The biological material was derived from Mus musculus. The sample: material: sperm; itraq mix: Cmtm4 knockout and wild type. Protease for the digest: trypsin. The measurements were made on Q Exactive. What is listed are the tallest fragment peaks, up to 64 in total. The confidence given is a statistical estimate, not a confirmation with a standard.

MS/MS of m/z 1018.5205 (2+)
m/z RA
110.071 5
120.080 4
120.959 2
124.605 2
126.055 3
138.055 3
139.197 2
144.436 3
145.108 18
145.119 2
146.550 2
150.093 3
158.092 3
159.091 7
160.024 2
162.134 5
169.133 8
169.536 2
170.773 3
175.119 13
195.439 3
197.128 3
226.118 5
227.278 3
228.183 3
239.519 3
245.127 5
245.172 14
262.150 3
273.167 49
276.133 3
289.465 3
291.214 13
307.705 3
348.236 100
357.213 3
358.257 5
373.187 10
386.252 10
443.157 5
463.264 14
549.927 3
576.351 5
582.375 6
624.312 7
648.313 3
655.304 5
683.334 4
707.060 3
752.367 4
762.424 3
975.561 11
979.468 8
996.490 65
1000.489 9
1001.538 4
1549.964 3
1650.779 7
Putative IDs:
* (itraq4)-QLPVASGQDPFQFQSSR, very high
Elemental formula: C87[13C]3H138N25[15N]O28
Mass error: +1.0 ppm
Bonds covered: 8 of 16
Protein: Lamin tail domain-containing protein 2 (Lmntd2, Q0VET5)
Residues: 444-460
Taxon: Mus musculus
Order not shown by the fragments: P3-V4, A5-D9, P10-F11, F13-S15
Peak assignments: 120.080 immonium F, 145.108 cleaved tag, 158.092 y1-NH3, 169.133 internal-PV-CO, 175.119 y1, 197.128 internal-PV, 245.127 y2-NH3, 245.172 a1, 262.150 y2, 273.167 b1, 276.133 internal-FQ, 358.257 a2, 373.187 internal-PFQ, 386.252 b2, 582.375 b4, 624.312 y5, 648.313 internal-PFQFQ, 752.367 y6, 979.468 y8-NH3, 996.490 y8, 1650.779 y15